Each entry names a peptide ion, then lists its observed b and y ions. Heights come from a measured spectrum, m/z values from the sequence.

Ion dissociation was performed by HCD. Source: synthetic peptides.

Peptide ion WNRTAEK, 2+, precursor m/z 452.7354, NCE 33
758.358 (100.0) = b6
718.384 (97.0) = y6
147.113 (86.0) = y1
629.315 (52.0) = b5
604.341 (25.0) = y5
558.278 (18.0) = b4
457.231 (17.0) = b3
276.155 (14.0) = y2
448.240 (9.0) = y4
347.193 (7.0) = y3
359.696 (4.0) = y6++
301.130 (3.0) = b2
315.161 (3.0) = b5++
279.643 (2.0) = b4++
379.683 (2.0) = b6++

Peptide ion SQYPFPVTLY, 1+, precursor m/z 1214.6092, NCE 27
592.334 (100.0) = y5
836.455 (63.0) = y7
999.519 (27.0) = y8
819.404 (21.0) = b7
379.161 (17.0) = b3
216.098 (14.0) = b2
623.282 (12.0) = b5
1033.535 (11.0) = b9
920.451 (8.0) = b8
396.213 (7.0) = y3
476.214 (7.0) = b4
739.403 (6.0) = y6
720.335 (4.0) = b6

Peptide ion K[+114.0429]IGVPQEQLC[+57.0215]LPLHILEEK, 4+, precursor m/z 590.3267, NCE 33
512.319 (100.0) = b4
978.562 (80.0) = y8
626.342 (21.0) = y10++
768.425 (20.0) = y6
489.785 (19.0) = y8++
682.884 (18.0) = y11++
737.430 (18.0) = b6
1091.646 (17.0) = y9
518.282 (16.0) = y4
413.251 (15.0) = b3
276.155 (14.0) = y2
609.372 (12.0) = b5
616.329 (12.0) = y15+++
631.366 (11.0) = y5
811.435 (11.0) = y13++
147.113 (10.0) = y1
356.229 (10.0) = b2
866.473 (10.0) = b7
1251.677 (10.0) = y10
546.327 (8.0) = y9++
746.913 (8.0) = y12++
384.716 (7.0) = y6++
405.198 (6.0) = y3
369.219 (5.0) = b6++
433.740 (5.0) = b7++
305.190 (3.0) = b5++
923.990 (3.0) = y15++
994.532 (3.0) = b8

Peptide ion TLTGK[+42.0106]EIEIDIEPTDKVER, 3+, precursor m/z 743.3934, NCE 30
844.452 (100.0) = y7
1007.521 (95.0) = y17++
215.139 (65.0) = b2
956.997 (46.0) = y16++
843.433 (45.0) = y14++
422.730 (40.0) = y7++
973.495 (38.0) = y8
1201.606 (35.0) = y10
778.912 (31.0) = y13++
722.370 (29.0) = y12++
672.356 (28.0) = b6
928.486 (23.0) = y15++
1086.579 (18.0) = y9
531.325 (16.0) = y4
1314.690 (16.0) = y11
1443.733 (15.0) = y12
657.849 (14.0) = y11++
601.307 (12.0) = y10++
316.187 (10.0) = b3
543.793 (10.0) = y9++
175.119 (9.0) = y1
403.230 (6.0) = y3
543.314 (6.0) = b5
747.400 (6.0) = y6
1142.594 (6.0) = b10
646.352 (5.0) = y5
914.483 (5.0) = b8
272.160 (4.0) = b5++
304.162 (4.0) = y2
785.440 (4.0) = b7
1556.817 (4.0) = y13
487.251 (3.0) = y8++
266.166 (1.0) = y4++

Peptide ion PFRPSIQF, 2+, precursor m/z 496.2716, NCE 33
698.398 (100.0) = b6
166.086 (55.0) = y1
585.314 (55.0) = b5
826.457 (41.0) = b7
413.732 (27.0) = b7++
401.230 (25.0) = b3
894.483 (19.0) = y7
349.703 (14.0) = b6++
293.161 (13.0) = b5++
747.415 (12.0) = y6
294.145 (8.0) = y2
245.128 (4.0) = b2
591.314 (3.0) = y5

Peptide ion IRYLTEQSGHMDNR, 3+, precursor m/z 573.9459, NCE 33
289.162 (100.0) = y2
535.229 (53.0) = y4
716.338 (49.0) = b12++
776.430 (47.0) = b6
816.342 (37.0) = y7
336.648 (32.0) = y5++
729.310 (32.0) = y6
1048.542 (30.0) = b9
175.119 (28.0) = y1
593.304 (23.0) = b10++
672.288 (22.0) = y5
647.388 (21.0) = b5
404.189 (18.0) = y3
546.340 (17.0) = b4
904.489 (16.0) = b7
365.158 (15.0) = y6++
408.674 (11.0) = y7++
217.132 (9.0) = b3++
991.521 (8.0) = b8
270.192 (6.0) = b2
433.256 (6.0) = b3
472.704 (6.0) = y8++
944.400 (6.0) = y8
388.719 (5.0) = b6++
658.824 (5.0) = b11++
587.749 (4.0) = y10++
725.823 (4.0) = y12++
324.197 (3.0) = b5++
537.225 (3.0) = y9++
452.748 (2.0) = b7++

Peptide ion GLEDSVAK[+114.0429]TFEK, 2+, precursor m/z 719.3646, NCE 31
837.446 (100.0) = y6
1138.574 (47.0) = y9
1023.547 (40.0) = y8
171.113 (38.0) = b2
766.409 (38.0) = y5
936.515 (35.0) = y7
524.271 (33.0) = y4
1267.616 (22.0) = y10
423.224 (13.0) = y3
147.113 (11.0) = y1
300.155 (10.0) = b3
634.312 (10.0) = y10++
415.182 (9.0) = b4
502.214 (9.0) = b5
276.155 (7.0) = y2
690.854 (6.0) = y11++
601.283 (5.0) = b6
914.458 (5.0) = b8
512.277 (4.0) = y8++
569.791 (4.0) = y9++
672.320 (2.0) = b7
1015.505 (2.0) = b9
1162.574 (2.0) = b10
1291.616 (2.0) = b11

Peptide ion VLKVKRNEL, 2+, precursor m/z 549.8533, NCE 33
443.777 (100.0) = y7++
886.547 (97.0) = y7
758.452 (93.0) = y6
500.319 (63.0) = y8++
659.383 (58.0) = y5
440.323 (19.0) = b4
213.160 (16.0) = b2
531.289 (14.0) = y4
484.306 (12.0) = b8++
999.631 (10.0) = y8
341.255 (6.0) = b3
419.785 (4.0) = b7++